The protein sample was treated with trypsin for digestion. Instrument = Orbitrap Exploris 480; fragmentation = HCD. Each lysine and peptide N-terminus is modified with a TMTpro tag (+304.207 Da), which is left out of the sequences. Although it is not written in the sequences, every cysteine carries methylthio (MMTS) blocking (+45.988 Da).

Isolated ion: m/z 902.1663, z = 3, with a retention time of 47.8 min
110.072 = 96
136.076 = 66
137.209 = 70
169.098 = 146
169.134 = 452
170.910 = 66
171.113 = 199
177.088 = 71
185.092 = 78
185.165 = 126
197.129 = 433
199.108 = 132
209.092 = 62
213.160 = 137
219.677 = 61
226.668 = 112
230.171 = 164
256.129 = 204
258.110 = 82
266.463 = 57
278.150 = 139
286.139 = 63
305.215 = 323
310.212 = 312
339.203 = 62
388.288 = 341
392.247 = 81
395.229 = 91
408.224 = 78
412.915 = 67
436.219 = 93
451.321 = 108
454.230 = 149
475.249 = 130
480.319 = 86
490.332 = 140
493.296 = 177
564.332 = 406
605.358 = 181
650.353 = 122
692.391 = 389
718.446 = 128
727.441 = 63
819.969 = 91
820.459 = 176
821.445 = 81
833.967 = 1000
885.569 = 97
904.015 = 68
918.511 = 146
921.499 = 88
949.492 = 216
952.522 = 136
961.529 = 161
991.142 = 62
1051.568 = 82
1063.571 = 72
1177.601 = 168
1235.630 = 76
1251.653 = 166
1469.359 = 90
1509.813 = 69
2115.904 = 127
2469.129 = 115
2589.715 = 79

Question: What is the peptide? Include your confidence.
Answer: STAQQELDGKPASPTPVIVAS, probability 99%

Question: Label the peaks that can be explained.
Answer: y2 (177.088), b1 (392.247), b2 (493.296), b3 (564.332), b4 (692.391), b6 (949.492), b8 (1177.601), b10^2+ (833.967), b13^2+ (961.529), y12-NH3^2+ (727.441), b13-H2O^2+ (952.522), b15-H2O^2+ (1051.568), a6 (921.499), PAS internal (256.129), LDG internal (286.139), PVI internal (310.212), PTPV internal (395.229), PASPT internal (454.230), PVIVA internal (480.319), DGK internal (605.358), LDGK internal (718.446), tag ion (305.215)